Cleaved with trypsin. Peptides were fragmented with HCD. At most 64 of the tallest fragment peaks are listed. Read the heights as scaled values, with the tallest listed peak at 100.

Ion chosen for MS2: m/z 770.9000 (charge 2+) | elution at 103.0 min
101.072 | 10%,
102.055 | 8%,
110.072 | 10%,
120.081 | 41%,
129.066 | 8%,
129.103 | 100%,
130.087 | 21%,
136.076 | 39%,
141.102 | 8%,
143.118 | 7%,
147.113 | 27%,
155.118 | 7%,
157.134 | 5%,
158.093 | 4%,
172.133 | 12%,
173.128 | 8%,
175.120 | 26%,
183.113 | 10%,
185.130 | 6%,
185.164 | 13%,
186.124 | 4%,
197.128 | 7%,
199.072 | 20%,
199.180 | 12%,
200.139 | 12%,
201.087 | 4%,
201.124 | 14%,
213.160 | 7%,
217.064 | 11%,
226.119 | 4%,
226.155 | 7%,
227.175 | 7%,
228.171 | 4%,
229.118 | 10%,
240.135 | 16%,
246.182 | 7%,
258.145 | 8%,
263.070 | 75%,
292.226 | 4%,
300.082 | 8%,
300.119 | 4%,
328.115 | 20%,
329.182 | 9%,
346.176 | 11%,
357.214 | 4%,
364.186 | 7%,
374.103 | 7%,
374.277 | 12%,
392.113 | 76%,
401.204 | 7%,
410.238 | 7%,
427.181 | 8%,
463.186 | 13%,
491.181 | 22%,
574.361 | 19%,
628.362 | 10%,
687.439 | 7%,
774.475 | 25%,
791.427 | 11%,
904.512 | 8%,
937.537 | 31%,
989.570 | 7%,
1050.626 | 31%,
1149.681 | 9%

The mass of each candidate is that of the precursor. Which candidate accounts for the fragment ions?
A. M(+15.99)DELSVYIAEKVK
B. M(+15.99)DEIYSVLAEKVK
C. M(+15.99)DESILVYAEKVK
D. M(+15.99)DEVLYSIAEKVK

Best fit: D

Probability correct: 99%
Fragment matches: 102.055 immonium E, 129.103 y1-H2O, 130.087 y1-NH3, 136.076 immonium Y, 147.113 y1, 157.134 int(IA-CO), 173.128 int(SI-CO), 183.113 int(SI-H2O), 185.130 int(IA), 185.164 int(VL-CO), 199.072 b2-CH4SO, 201.087 int(AE), 201.124 int(SI), 213.160 int(VL), 228.171 y2-H2O, 229.118 int(EV), 240.135 int(EK-H2O), 246.182 y2, 258.145 int(EK), 263.070 b2, 328.115 b3-CH4SO, 329.182 int(AEK), 346.176 int(LYS-H2O), 357.214 int(EKV), 364.186 int(LYS), 374.103 b3-H2O, 374.277 y3, 392.113 b3, 401.204 int(SIAE), 427.181 b4-CH4SO, 463.186 a4, 491.181 b4, 574.361 y5, 687.439 y6, 774.475 y7, 937.537 y8, 1050.626 y9, 1149.681 y10